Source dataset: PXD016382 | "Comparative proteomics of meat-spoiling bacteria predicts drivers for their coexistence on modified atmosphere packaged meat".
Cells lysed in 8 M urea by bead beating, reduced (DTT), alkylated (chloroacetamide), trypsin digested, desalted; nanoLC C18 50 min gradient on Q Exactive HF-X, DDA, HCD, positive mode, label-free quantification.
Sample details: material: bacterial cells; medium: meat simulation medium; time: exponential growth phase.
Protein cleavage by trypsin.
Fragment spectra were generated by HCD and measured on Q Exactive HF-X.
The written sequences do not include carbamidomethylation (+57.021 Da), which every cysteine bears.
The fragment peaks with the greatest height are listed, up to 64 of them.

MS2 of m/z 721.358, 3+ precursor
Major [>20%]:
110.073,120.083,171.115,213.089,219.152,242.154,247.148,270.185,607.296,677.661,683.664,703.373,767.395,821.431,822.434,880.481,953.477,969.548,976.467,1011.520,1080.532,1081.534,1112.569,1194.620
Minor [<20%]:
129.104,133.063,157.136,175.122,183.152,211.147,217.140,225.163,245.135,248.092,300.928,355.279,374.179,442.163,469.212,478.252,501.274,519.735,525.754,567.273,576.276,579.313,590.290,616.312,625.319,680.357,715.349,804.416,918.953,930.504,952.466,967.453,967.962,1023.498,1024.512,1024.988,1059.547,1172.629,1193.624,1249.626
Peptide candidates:
- LPDNDSGTLHTMLSTFAWR: 99%
Modifications: none
Calculated monoisotopic mass: 2161.0262 Da
Intensity explained: 43%
Bond coverage: 12 of 18
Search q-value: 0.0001
Protein: Prephenate dehydratase (pheA, A0A1D2L6V8)
Residues: 202-220
Taxon: Brochothrix thermosphacta
Neutral mass: 2161.052 Da
Fragment assignments: {"imm(H)": 110.07, "imm(F)": 120.08, "y1": 175.12, "a2": 183.15, "b2": 211.15, "int(PDND)": 442.16, "b10(2+)": 525.75, "b11-18(2+)": 567.27, "b11(2+)": 576.28, "y4": 579.31, "y10-18(2+)": 616.31, "y10(2+)": 625.32, "y5": 680.36, "y18(3+)": 683.66, "precursor-18(3+)": 715.35, "y6": 767.40, "y14(2+)": 804.42, "y7": 880.48, "y16(2+)": 918.95, "y17-18(2+)": 967.45, "y17-17(2+)": 967.96, "y17(2+)": 976.47, "y8": 1011.52, "y18(2+)": 1024.99, "precursor(2+)": 1081.53, "y9": 1112.57, "y10": 1249.63}
Probable second peptide in the scan: FVIGAMTIEAMTR, 2+, precursor 720.38. Ions: b2 247.15, y4 478.25, y5 607.30, y7 821.43, y10 1080.53, y11 1193.62